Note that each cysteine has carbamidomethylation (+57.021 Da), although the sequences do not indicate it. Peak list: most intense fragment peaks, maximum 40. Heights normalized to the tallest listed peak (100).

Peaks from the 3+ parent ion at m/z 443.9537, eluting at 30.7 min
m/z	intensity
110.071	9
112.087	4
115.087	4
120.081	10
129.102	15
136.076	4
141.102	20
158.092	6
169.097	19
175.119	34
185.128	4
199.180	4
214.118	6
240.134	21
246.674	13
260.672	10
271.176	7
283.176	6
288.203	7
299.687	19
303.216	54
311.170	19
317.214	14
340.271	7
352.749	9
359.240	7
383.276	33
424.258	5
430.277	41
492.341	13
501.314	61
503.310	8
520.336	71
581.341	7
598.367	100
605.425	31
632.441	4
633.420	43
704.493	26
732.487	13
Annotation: y(1) = 175.119, y(2) = 288.203, y(3) = 359.240, y(4) = 430.277, y(5) = 501.314, y(6) = 598.367, y(6) 2+ = 299.687, b(3) = 383.276, b(4) = 520.336, b(4) 2+ = 260.672, b(5) = 633.420, b(5) 2+ = 317.214, b(6) = 732.487, y(1)-NH3 = 158.092, y(2)-NH3 = 271.176, y(6)-NH3 = 581.341, b(4)-NH3 = 503.310, a(2) = 199.180, a(4) = 492.341, a(5) = 605.425, a(6) = 704.493, internal-PA-CO = 141.102, internal-PA = 169.097, internal-AL = 185.128, internal-AAA = 214.118, internal-PAA = 240.134, internal-PAAA = 311.170, internal-PAAAL = 424.258, immonium H = 110.071, immonium R-NH3 = 112.087
Best hit: LLRHLVPAAALR
Match probability: 99%
Chemical formula: C61H108N20O13
Theoretical neutral mass: 1328.8405 Da
Precursor error: -0.9 ppm
Bonds covered: 9 of 11
Observed mass: 1328.839 Da
Order not shown by the fragments: L1-R3

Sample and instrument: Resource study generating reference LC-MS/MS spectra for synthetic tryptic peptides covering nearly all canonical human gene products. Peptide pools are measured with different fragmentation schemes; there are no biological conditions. Fragmentation: HCD. No biological sample was used; the peptides were synthesised.